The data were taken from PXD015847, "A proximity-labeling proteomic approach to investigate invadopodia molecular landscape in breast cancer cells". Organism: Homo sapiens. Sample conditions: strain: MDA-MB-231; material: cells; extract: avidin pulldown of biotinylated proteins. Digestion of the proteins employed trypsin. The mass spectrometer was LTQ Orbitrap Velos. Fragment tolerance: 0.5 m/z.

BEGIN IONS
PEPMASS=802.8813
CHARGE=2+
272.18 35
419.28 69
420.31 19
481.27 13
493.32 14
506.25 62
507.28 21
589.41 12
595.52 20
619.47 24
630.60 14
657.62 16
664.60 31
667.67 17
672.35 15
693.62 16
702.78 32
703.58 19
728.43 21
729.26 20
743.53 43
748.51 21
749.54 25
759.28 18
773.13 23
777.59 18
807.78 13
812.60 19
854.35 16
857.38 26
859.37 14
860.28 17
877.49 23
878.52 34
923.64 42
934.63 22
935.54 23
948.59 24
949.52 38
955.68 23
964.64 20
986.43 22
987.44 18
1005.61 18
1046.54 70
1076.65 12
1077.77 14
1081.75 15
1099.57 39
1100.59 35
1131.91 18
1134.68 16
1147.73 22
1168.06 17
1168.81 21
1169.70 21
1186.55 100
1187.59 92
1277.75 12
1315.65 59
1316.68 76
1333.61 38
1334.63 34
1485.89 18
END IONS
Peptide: (cam)-AEAEAQAEELSFPR
Certainty: fair, 75%
Alternative assignments: AE(cam)AEAQAEELSFPR (speculative, 10%)
Organism: Homo sapiens
Observed mass: 1603.748 Da
Explained peaks, assuming the first:
  272.18 y2
  419.28 y3
  506.25 y4
  619.47 y5
  748.51 y6
  877.49 y7
  948.59 y8
  1076.65 y9
  1147.73 y10
  728.43 b7
  857.38 b8
  986.43 b9
  1099.57 b10
  1186.55 b11
  1333.61 b12
  1315.65 b12-H2O
  420.31 y3 isotope
  507.28 y4 isotope
  1187.59 b11 isotope
  1334.63 b12 isotope